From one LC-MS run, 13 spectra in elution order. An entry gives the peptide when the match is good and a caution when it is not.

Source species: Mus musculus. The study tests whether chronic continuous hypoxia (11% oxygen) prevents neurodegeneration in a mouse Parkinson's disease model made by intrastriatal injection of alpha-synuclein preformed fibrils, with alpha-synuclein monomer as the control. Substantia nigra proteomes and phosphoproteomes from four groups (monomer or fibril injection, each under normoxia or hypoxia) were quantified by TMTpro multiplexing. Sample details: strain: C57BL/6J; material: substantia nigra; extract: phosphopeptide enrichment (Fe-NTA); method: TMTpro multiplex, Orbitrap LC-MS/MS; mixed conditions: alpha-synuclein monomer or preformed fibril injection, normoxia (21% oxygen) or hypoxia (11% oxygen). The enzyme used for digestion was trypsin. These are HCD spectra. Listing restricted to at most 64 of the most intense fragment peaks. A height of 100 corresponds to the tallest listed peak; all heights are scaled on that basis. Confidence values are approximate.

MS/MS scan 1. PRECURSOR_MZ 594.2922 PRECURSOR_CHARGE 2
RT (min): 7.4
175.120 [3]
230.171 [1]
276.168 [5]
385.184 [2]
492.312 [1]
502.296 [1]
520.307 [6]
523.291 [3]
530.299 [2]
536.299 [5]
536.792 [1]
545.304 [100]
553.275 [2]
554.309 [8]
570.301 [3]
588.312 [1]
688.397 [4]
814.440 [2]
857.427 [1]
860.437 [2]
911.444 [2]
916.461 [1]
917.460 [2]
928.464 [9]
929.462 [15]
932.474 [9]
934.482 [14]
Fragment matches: {"175.120": "y1", "276.168": "y2", "520.307": "b3", "688.397": "b5", "570.301": "y6-H3PO4", "502.296": "b3-H2O", "814.440": "b7-H3PO4", "492.312": "a3", "545.304": "prec-H3PO4++"}
Peptide: [+304.2071]-GGTPAGS[+79.9663]TR, 95%
Modified residues: a TMTpro tag on the N-terminus and phosphorylation on S7 | Molecular formula: C39[13C]7H80N13[15N]2O19P | Precursor error: +2.6 ppm | Source protein: Dihydropyrimidinase-related protein 3 (Dpysl3, Q62188)

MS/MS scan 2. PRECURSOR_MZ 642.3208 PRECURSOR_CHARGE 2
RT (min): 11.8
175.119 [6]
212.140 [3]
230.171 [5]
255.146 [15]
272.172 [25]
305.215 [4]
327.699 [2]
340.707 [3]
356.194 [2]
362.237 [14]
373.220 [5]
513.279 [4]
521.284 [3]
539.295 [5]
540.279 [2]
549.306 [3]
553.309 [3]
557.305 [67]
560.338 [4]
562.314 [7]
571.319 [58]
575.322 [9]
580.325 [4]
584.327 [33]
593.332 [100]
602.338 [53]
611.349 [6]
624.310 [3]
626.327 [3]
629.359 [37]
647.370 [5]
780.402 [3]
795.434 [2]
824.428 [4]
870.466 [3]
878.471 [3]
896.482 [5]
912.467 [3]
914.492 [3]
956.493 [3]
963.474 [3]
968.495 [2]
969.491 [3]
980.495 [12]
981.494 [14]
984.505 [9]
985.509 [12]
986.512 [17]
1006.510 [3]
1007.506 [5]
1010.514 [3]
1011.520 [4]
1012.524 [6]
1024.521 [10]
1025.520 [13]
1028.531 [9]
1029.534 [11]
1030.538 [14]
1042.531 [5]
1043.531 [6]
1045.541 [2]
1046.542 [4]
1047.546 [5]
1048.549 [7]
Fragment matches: {"175.119": "y1", "272.172": "y2", "373.220": "y3", "557.305": "y5", "362.237": "b1", "560.338": "b3", "255.146": "y2-NH3", "356.194": "y3-NH3", "539.295": "y5-H2O", "540.279": "y5-NH3", "626.327": "y6-H3PO4", "824.428": "y8-H3PO4", "629.359": "b4-H3PO4", "914.492": "b7-H3PO4", "593.332": "prec-H3PO4++", "305.215": "whole tag"}
Peptide: [+304.2071]-GPTS[+79.9663]PSTPR, 99%
Modified residues: a TMTpro tag on the N-terminus and phosphorylation on S4 | Molecular formula: C45[13C]7H88N13[15N]2O20P | Precursor error: +2.1 ppm | Source protein: Neural proliferation differentiation and control protein 1 (Npdc1, Q64322)

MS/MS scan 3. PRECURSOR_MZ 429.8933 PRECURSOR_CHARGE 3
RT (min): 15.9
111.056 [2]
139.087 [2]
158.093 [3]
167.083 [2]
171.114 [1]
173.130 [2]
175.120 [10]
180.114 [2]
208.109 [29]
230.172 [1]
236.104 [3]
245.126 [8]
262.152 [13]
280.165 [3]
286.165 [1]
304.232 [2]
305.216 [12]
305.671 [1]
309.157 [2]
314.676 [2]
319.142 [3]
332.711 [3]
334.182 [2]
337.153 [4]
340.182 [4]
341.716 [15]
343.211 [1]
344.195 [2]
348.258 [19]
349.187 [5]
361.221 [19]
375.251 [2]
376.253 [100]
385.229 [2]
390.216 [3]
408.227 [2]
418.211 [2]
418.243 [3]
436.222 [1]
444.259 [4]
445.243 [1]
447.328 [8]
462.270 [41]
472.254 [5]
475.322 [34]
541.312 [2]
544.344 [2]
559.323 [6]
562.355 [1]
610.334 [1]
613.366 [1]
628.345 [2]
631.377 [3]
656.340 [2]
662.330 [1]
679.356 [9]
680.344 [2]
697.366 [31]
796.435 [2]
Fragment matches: {"175.120": "y1", "262.152": "y2", "361.221": "y3", "462.270": "y4", "559.323": "y5", "280.165": "y5++", "376.253": "b1", "475.322": "b2", "562.355": "b3", "158.093": "y1-NH3", "245.126": "y2-NH3", "343.211": "y3-H2O", "344.195": "y3-NH3", "444.259": "y4-H2O", "445.243": "y4-NH3", "541.312": "y5-H2O", "628.345": "y6-H3PO4", "314.676": "y6-H3PO4++", "544.344": "b3-H2O", "631.377": "b4-H3PO4", "348.258": "a1", "447.328": "a2", "305.216": "whole tag"}
Peptide: [+304.2071]-AVSS[+79.9663]PTVSR, 99%
Modified residues: a TMTpro tag on the N-terminus and phosphorylation on S4 | Molecular formula: C45[13C]7H92N13[15N]2O20P | Precursor error: +1.9 ppm | Source protein: Tubulin polymerization-promoting protein (Tppp, Q7TQD2)

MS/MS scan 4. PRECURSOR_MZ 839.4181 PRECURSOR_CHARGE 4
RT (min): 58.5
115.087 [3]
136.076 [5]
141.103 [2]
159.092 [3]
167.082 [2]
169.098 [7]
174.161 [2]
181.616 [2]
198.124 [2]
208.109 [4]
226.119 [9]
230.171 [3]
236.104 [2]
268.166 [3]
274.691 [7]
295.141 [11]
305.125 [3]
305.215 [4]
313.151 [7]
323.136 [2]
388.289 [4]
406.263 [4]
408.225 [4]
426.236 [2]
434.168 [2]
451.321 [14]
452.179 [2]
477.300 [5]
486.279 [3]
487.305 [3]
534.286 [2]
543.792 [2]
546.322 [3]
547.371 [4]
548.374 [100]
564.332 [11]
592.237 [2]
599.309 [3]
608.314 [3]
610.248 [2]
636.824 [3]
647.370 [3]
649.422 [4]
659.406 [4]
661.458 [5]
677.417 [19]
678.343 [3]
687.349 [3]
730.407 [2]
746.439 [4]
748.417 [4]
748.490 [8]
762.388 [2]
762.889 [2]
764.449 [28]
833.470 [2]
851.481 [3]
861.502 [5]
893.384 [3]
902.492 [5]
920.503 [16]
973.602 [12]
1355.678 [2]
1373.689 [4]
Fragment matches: {"451.321": "y1", "548.374": "y2", "274.691": "y2++", "661.458": "y3", "748.490": "y4", "973.602": "y6", "487.305": "y6++", "406.263": "b1", "477.300": "b2", "564.332": "b3", "677.417": "b4", "764.449": "b5", "851.481": "b6", "762.889": "y11-NH3++", "546.322": "b3-H2O", "659.406": "b4-H2O", "746.439": "b5-H2O", "833.470": "b6-H2O", "920.503": "b7-H3PO4", "649.422": "a4", "141.103": "PA-CO internal", "169.098": "PA internal", "198.124": "PQ-CO internal", "226.119": "PQ internal", "268.166": "PAV internal", "295.141": "PQS-H2O internal", "313.151": "PQS internal", "426.236": "PQSL internal", "136.076": "Imm-Y", "305.215": "whole tag"}
Peptide: [+304.2071]-TASISSS[+79.9663]PSEGTPAVGSYGC[+57.0215]TPQSLPK[+304.2071], 65%; [+304.2071]-TASISSSPSEGT[+79.9663]PAVGSYGC[+57.0215]TPQSLPK[+304.2071], 10%; [+304.2071]-TASISSSPSEGTPAVGSYGC[+57.0215]T[+79.9663]PQSLPK[+304.2071], 5%; [+304.2071]-TASISSSPSEGTPAVGS[+79.9663]YGC[+57.0215]TPQSLPK[+304.2071], 5%
Source protein: La-related protein 1 (Larp1, Q6ZQ58)

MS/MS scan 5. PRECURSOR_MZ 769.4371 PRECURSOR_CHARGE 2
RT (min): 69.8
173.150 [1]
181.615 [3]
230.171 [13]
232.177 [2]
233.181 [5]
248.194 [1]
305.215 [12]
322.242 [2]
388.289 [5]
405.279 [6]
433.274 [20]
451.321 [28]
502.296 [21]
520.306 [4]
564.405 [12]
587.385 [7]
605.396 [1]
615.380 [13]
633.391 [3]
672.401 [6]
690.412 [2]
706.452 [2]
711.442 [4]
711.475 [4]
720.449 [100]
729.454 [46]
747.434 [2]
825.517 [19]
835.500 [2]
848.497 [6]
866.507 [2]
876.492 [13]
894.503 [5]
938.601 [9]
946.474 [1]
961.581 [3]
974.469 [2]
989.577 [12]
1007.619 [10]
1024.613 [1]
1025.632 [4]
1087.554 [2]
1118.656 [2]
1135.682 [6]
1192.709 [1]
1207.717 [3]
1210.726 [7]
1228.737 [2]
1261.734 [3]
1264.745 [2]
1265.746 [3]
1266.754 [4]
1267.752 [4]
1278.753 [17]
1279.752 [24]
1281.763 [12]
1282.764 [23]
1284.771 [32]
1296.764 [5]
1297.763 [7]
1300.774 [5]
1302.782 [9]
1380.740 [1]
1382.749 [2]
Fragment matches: {"451.321": "y1", "564.405": "y2", "711.475": "y3", "825.517": "y5", "938.601": "y6", "433.274": "b1", "974.469": "b6", "1087.554": "b7", "1007.619": "y7-H3PO4", "502.296": "b2-H3PO4", "615.380": "b3-H3PO4", "672.401": "b4-H3PO4", "876.492": "b6-H3PO4", "989.577": "b7-H3PO4", "405.279": "a1", "946.474": "a6", "720.449": "prec-H3PO4++", "305.215": "whole tag"}
Peptide: [+304.2071]-QS[+79.9663]LGGFLK[+304.2071], 99%
Modified residues: a TMTpro tag on the N-terminus, phosphorylation on S2 and a TMTpro tag on K8 | Molecular formula: C55[13C]14H115N12[15N]4O20P | Precursor error: +2.2 ppm | Source protein: Breast carcinoma-amplified sequence 1 homolog (Bcas1, Q80YN3)

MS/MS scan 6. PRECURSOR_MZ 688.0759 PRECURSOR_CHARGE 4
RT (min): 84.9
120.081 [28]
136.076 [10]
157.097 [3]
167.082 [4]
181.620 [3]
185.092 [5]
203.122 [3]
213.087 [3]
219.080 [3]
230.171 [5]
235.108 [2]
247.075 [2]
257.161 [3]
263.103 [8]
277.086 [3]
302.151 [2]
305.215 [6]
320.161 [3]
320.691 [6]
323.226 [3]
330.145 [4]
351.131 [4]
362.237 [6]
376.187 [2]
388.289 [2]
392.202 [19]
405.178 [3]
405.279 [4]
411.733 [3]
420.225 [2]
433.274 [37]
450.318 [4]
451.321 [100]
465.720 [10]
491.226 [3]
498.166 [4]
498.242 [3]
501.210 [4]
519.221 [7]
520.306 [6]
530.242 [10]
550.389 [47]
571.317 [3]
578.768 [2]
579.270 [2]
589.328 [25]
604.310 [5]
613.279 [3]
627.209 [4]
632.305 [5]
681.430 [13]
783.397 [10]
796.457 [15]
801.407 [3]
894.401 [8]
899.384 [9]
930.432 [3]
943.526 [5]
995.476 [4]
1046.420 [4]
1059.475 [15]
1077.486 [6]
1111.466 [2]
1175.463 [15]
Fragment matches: {"451.321": "y1", "550.389": "y2", "681.430": "y3", "796.457": "y4", "943.526": "y5", "362.237": "b1", "433.274": "b2", "520.306": "b3", "899.384": "b6", "1046.420": "b7", "1175.463": "b8", "589.328": "b4-H3PO4", "801.407": "b6-H3PO4", "1077.486": "b8-H3PO4", "1111.466": "b8-CH4SO", "405.279": "a2", "157.097": "PS-CO internal", "167.082": "PS-H2O internal", "185.092": "PS internal", "213.087": "PD internal", "219.080": "DM-CO internal", "235.108": "FD-CO internal", "247.075": "DM internal", "263.103": "FD internal", "277.086": "M[+15.9949]E internal", "376.187": "LFD internal", "405.178": "PSYG internal", "519.221": "PSYGGG internal", "120.081": "Imm-F", "136.076": "Imm-Y", "305.215": "whole tag"}
Peptide: [+304.2071]-GASS[+79.9663]PDM[+15.9949]EPSYGGGLFDMVK[+304.2071], 99%
Modified residues: a TMTpro tag on the N-terminus, phosphorylation on S4, oxidation on M7 and a TMTpro tag on K20 | Molecular formula: C104[13C]14H184N23[15N]4O41PS2 | Precursor error: +2.6 ppm | Source protein: Auxilin (Dnajc6, Q80TZ3)

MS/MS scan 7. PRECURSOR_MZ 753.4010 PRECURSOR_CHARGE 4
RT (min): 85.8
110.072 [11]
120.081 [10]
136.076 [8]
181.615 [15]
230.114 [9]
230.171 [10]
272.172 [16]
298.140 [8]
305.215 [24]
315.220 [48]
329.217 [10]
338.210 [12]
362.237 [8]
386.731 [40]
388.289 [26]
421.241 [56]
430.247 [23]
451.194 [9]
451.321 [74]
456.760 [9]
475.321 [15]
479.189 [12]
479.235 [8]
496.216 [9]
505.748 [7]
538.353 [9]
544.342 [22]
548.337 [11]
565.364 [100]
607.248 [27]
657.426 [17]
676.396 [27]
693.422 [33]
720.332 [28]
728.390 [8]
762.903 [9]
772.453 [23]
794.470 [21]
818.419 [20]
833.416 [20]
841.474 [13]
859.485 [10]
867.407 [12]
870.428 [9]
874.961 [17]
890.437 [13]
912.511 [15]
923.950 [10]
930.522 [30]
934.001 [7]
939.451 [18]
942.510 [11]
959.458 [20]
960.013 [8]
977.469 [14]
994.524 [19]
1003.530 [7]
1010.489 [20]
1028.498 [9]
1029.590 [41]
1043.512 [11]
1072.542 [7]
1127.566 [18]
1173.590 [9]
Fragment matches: {"451.321": "y1", "565.364": "y2", "693.422": "y3", "794.470": "y4", "942.510": "y14++", "362.237": "b1", "475.321": "b2", "870.428": "b5", "1028.498": "b7", "1127.566": "b8", "867.407": "b13++", "923.950": "b14++", "548.337": "y2-NH3", "676.396": "y3-NH3", "934.001": "y14-NH3++", "544.342": "b3-H3PO4", "657.426": "b4-H3PO4", "772.453": "b5-H3PO4", "859.485": "b6-H3PO4", "939.451": "b6-H2O", "930.522": "b7-H3PO4", "1010.489": "b7-H2O", "1029.590": "b8-H3PO4", "818.419": "b13-H3PO4++", "874.961": "b14-H3PO4++", "960.013": "b16-H3PO4++", "1003.530": "b17-H3PO4++", "1043.512": "b17-H2O++", "230.114": "TQ internal", "479.189": "PEDH internal", "607.248": "PEDHQ internal", "720.332": "PEDHQL internal", "110.072": "Imm-H", "305.215": "whole tag"}
Peptide: [+304.2071]-GLS[+79.9663]LDSAVPEDHQLLGSLTQNK[+304.2071], 99%
Modified residues: a TMTpro tag on the N-terminus, phosphorylation on S3 and a TMTpro tag on K22 | Molecular formula: C115[13C]14H215N30[15N]4O45P | Precursor error: +2.6 ppm | Source protein: Tryptophan 5-hydroxylase 2 (Tph2, Q8CGV2)

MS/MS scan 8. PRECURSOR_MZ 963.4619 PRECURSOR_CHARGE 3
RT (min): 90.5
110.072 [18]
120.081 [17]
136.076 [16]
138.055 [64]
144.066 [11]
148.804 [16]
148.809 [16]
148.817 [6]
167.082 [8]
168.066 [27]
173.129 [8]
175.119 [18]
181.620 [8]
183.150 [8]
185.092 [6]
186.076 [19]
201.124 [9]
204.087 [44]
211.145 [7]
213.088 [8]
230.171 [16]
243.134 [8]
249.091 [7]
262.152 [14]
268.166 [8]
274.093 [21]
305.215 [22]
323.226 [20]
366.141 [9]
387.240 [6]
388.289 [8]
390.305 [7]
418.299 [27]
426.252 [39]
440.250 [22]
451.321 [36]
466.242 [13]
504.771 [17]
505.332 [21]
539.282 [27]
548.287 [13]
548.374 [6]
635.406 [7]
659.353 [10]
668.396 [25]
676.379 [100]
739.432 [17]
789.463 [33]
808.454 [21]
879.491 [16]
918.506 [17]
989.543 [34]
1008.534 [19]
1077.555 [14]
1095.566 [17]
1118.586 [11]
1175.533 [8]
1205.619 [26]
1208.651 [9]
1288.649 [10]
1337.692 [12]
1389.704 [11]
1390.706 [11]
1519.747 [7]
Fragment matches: {"175.119": "y1", "262.152": "y2", "466.242": "y4", "676.379": "y6", "789.463": "y7", "918.506": "y8", "989.543": "y9", "1118.586": "y10", "1205.619": "y11", "418.299": "b1", "505.332": "b2", "668.396": "b3", "739.432": "b4", "659.353": "y6-NH3", "1288.649": "y12-CH4SO", "1389.704": "y13-CH4SO", "808.454": "b5-H3PO4", "879.491": "b6-H3PO4", "1008.534": "b7-H3PO4", "1095.566": "b8-H3PO4", "1175.533": "b8-H2O", "1208.651": "b9-H3PO4", "1337.692": "b10-H3PO4", "390.305": "a1", "173.129": "SL-CO internal", "183.150": "LP-CO internal", "201.124": "SL internal", "211.145": "LP internal", "243.134": "LE internal", "249.091": "TM[+15.9949] internal", "268.166": "PLG internal", "120.081": "Imm-F", "136.076": "Imm-Y", "305.215": "whole tag", "1390.706": "y13-CH4SO 13C"}
Peptide: [+304.2071]-LSYAS[+79.9663]AESLETM[+15.9949]SEAELPLGFSR, 99%
Modified residues: a TMTpro tag on the N-terminus, phosphorylation on S5 and oxidation on M12 | Molecular formula: C116[13C]7H196N27[15N]2O46PS | Precursor error: +4.0 ppm | Source protein: SRC kinase signaling inhibitor 1 (Srcin1, Q9QWI6)

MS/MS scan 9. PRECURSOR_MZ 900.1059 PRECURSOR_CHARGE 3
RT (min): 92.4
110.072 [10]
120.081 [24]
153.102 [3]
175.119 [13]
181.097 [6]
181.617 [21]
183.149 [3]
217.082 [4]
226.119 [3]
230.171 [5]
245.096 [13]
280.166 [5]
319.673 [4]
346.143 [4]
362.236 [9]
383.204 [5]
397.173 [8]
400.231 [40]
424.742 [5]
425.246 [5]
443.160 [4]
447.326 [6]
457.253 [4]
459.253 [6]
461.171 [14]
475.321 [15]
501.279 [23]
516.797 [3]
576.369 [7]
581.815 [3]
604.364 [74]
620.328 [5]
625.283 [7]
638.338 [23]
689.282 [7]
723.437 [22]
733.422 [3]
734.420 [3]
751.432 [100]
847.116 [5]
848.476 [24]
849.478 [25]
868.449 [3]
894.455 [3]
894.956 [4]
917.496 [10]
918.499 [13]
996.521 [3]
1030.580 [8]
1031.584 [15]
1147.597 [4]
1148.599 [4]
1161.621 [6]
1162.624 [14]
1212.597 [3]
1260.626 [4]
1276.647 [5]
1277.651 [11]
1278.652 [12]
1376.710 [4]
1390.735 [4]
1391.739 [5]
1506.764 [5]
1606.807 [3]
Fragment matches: {"175.119": "y1", "400.231": "y3", "501.279": "y4", "638.338": "y5", "319.673": "y5++", "424.742": "y7++", "362.236": "b1", "475.321": "b2", "604.364": "b3", "751.432": "b4", "383.204": "y3-NH3", "620.328": "y5-H2O", "917.496": "y8-H3PO4", "459.253": "y8-H3PO4++", "1030.580": "y9-H3PO4", "733.422": "b4-H2O", "447.326": "a2", "576.369": "a3", "723.437": "a4", "217.082": "TD internal", "226.119": "PQ internal", "110.072": "Imm-H", "120.081": "Imm-F", "425.246": "y7++ 13C"}
Peptide: [+304.2071]-GLEFPMTDLDM[+15.9949]LS[+79.9663]PIHTPQR, 98%
Modified residues: a TMTpro tag on the N-terminus, oxidation on M11 and phosphorylation on S13 | Molecular formula: C109[13C]7H186N27[15N]2O38PS2 | Precursor error: +3.4 ppm | Source protein: Target of Myb1 membrane trafficking protein (Tom1, O88746)

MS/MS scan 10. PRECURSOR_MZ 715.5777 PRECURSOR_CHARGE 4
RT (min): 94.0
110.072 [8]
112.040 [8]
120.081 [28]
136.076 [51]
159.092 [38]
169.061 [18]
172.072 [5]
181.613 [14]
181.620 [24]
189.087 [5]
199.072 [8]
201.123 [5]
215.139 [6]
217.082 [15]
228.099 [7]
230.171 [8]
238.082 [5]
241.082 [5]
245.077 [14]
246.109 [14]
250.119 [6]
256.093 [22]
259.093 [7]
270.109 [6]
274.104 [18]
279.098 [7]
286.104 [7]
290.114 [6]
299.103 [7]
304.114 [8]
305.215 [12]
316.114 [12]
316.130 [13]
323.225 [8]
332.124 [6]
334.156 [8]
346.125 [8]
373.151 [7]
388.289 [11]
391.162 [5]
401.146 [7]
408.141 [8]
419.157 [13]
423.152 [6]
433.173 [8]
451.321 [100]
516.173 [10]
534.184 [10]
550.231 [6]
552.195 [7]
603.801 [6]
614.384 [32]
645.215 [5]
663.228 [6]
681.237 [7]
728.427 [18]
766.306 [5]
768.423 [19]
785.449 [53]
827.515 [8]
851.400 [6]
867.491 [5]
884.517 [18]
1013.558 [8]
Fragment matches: {"451.321": "y1", "614.384": "y2", "728.427": "y3", "785.449": "y4", "884.517": "y5", "1013.558": "y6", "274.104": "b3", "552.195": "b5", "681.237": "b6", "768.423": "y4-NH3", "867.491": "y5-NH3", "169.061": "b2-H2O", "256.093": "b3-H2O", "419.157": "b4-H2O", "534.184": "b5-H2O", "663.228": "b6-H2O", "246.109": "a3", "172.072": "GN internal", "189.087": "SE-CO internal", "199.072": "SE-H2O internal", "215.139": "IT internal", "217.082": "SE internal", "241.082": "EE-H2O internal", "245.077": "DE internal", "259.093": "EE internal", "279.098": "YD internal", "286.104": "TDS-H2O internal", "304.114": "TDS internal", "316.114": "DEA internal", "316.130": "WE internal", "334.156": "FW internal", "346.125": "SEE internal", "408.141": "YDE internal", "423.152": "GSYD internal", "550.231": "SFWE internal", "120.081": "Imm-F", "136.076": "Imm-Y", "159.092": "Imm-W", "305.215": "whole tag"}
Peptide: [+42.0106]-SGSYDEASEEITDSFWEVGNYK[+304.2071], 90%
Modified residues: acetylation on the N-terminus and a TMTpro tag on K22 | Molecular formula: C120[13C]7H180N26[15N]2O47 | Precursor error: +3.0 ppm | Source protein: Protein kinase C and casein kinase substrate in neurons protein 1 (Pacsin1, Q61644)

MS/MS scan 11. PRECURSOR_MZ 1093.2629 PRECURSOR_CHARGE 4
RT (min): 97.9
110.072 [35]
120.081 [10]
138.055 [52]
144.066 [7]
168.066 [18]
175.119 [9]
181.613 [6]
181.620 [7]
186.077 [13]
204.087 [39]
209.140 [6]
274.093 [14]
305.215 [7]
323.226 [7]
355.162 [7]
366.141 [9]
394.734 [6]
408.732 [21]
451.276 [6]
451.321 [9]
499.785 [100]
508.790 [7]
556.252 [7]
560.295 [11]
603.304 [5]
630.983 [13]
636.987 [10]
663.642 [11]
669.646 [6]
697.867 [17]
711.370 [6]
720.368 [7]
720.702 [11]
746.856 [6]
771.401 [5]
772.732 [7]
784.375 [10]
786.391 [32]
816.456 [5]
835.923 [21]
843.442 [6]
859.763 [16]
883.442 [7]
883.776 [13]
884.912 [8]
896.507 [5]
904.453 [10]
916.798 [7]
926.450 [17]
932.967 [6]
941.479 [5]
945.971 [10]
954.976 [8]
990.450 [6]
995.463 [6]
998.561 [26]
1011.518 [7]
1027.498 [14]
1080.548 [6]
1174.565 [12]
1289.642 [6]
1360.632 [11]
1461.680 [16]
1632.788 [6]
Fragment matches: {"175.119": "y1", "560.295": "y4", "786.391": "y6", "990.450": "y8", "816.456": "b4", "408.732": "b4++", "746.856": "b10++", "884.912": "b12++", "669.646": "b14+++", "926.450": "y8-CH4SO", "1027.498": "y9-CH4SO", "1174.565": "y10-CH4SO", "1360.632": "y12-CH4SO", "1461.680": "y13-CH4SO", "998.561": "b6-H3PO4", "499.785": "b6-H3PO4++", "697.867": "b10-H3PO4++", "771.401": "b11-H3PO4++", "835.923": "b12-H3PO4++", "904.453": "b13-H3PO4++", "954.976": "b14-H3PO4++", "1011.518": "b15-H3PO4++", "355.162": "PEQ internal", "110.072": "Imm-H", "120.081": "Imm-F", "305.215": "whole tag"}
Peptide: [+304.2071]-ERPEIS[+79.9663]PPSDFEHTIHVGFDAVTGEFTGM[+15.9949]PEQWAR, 90%
Modified residues: a TMTpro tag on the N-terminus, phosphorylation on S6 and oxidation on M29 | Molecular formula: C185[13C]7H283N48[15N]2O63PS | Precursor error: +2.6 ppm | Source protein: Serine/threonine-protein kinase PAK 2 (Pak2, Q8CIN4)

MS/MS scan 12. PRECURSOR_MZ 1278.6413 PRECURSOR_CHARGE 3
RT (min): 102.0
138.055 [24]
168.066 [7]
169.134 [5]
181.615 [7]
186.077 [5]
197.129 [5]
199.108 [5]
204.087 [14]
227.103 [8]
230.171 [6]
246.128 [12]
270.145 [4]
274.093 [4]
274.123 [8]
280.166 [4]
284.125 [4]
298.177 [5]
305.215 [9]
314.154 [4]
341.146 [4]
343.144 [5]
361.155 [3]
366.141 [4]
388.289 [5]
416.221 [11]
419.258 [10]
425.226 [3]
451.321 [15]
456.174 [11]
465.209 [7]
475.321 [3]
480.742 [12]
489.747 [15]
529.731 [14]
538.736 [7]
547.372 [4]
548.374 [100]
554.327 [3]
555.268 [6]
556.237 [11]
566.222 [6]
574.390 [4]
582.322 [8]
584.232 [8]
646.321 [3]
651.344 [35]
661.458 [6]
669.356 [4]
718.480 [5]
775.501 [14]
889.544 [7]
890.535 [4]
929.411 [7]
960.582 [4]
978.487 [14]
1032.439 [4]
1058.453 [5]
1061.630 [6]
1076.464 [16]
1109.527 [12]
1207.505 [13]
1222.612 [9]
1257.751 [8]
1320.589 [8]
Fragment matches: {"451.321": "y1", "548.374": "y2", "661.458": "y3", "718.480": "y4", "775.501": "y5", "889.544": "y6", "960.582": "y7", "1061.630": "y8", "1257.751": "y10", "419.258": "b1", "582.322": "b2", "1076.464": "b6", "1207.505": "b7", "1320.589": "b8", "651.344": "b3-H3PO4", "929.411": "b5-H2O", "978.487": "b6-H3PO4", "1058.453": "b6-H2O", "1109.527": "b7-H3PO4", "1222.612": "b8-H3PO4", "554.327": "a2", "169.134": "PV-CO internal", "197.129": "PV internal", "199.108": "PT internal", "227.103": "PE internal", "246.128": "IC[+57.0215]-CO internal", "274.123": "IC[+57.0215] internal", "280.166": "PVT-H2O internal", "284.125": "PEG internal", "298.177": "PVT internal", "341.146": "PEGG internal", "343.144": "C[+57.0215]IS-H2O internal", "361.155": "C[+57.0215]IS internal", "456.174": "PEGGD internal", "305.215": "whole tag"}
Peptide: [+304.2071]-NYS[+79.9663]PTEMIC[+57.0215]ISSLLPEGGDGAPVTANGGLPK[+304.2071], 95%
Modified residues: a TMTpro tag on the N-terminus, phosphorylation on S3, carbamidomethylation on C9 and a TMTpro tag on K31 | Molecular formula: C151[13C]14H268N37[15N]4O56PS2 | Precursor error: +2.8 ppm | Source protein: P-selectin glycoprotein ligand 1 (Selplg, Q62170)

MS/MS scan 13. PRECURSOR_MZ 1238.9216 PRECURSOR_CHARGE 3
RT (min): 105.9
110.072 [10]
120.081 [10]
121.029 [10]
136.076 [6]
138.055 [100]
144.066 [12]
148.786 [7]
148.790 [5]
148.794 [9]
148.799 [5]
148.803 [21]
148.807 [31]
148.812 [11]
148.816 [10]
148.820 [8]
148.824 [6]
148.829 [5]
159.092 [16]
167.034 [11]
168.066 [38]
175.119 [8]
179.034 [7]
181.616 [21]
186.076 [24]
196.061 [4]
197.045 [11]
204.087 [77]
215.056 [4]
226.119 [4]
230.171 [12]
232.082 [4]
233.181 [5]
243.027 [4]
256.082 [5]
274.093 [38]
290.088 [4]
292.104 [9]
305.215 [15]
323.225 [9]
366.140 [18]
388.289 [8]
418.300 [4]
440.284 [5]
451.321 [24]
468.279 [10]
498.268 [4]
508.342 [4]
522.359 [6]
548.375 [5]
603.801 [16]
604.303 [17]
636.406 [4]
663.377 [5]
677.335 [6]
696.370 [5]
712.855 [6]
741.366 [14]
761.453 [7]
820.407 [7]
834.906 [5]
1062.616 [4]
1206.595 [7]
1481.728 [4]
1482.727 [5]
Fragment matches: {"498.268": "y5", "696.370": "y7", "663.377": "b3", "1206.595": "b8", "603.801": "b8++", "677.335": "b9++", "712.855": "b10++", "1481.728": "b11", "741.366": "b11++", "110.072": "Imm-H", "120.081": "Imm-F", "159.092": "Imm-W", "305.215": "whole tag", "604.303": "b8++ 13C", "1482.727": "b11 13C"}
Peptide: [+304.2071]-RSDAEEVDFAGWLC[+57.0215]STIGLNQPST[+79.9663]PTHAASI, 30%; [+304.2071]-RSDAEEVDFAGWLC[+57.0215]STIGLNQPS[+79.9663]TPTHAASI, 25%